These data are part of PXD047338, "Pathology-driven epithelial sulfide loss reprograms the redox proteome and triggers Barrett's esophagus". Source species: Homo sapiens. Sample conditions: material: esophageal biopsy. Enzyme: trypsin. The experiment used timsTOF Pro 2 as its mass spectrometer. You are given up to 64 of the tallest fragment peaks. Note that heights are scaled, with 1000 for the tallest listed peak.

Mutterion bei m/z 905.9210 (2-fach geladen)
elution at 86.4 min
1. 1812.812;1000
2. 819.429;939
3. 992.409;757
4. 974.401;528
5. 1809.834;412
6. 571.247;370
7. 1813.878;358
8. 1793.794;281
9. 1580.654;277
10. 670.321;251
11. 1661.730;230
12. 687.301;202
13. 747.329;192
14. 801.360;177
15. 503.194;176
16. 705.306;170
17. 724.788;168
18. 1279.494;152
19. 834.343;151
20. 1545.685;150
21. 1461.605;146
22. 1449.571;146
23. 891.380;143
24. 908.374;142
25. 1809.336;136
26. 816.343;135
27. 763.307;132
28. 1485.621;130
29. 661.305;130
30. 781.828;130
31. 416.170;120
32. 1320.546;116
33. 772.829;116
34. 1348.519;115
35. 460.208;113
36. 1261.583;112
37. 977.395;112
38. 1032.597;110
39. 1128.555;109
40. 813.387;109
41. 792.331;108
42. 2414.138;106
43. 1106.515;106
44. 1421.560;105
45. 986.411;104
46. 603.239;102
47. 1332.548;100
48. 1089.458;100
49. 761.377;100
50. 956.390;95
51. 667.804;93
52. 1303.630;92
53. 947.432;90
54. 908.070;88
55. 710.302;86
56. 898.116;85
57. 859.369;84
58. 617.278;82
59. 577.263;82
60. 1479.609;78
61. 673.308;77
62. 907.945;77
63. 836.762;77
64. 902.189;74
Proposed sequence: AASADSTTEGTPADGFTVL
ID confidence: very high
Molecular formula: C76H119N19O32
Calculated monoisotopic mass: 1809.8269 Da
Precursor error: +0.3 ppm
Explained intensity: 35%
Bonds covered: 8 of 18
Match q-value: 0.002
Source protein: Core histone macro-H2A.1 (MACROH2A1, O75367)
Species: Homo sapiens
Cleavage: one end was not made by the enzyme
Order not fixed by the main ion series: A1-D5, S6-T8, G10-T11, A13-G15, V18-L19
Marked peaks:
416.17 b5
687.30 b8-H2O
705.31 b8
816.34 b9-H2O
819.43 y8
834.34 b9
974.40 b11-H2O
992.41 b11
1089.46 b12
1106.52 y11
1332.55 b15
1461.61 b16-H2O
1479.61 b16
1580.65 b17
1661.73 b18-H2O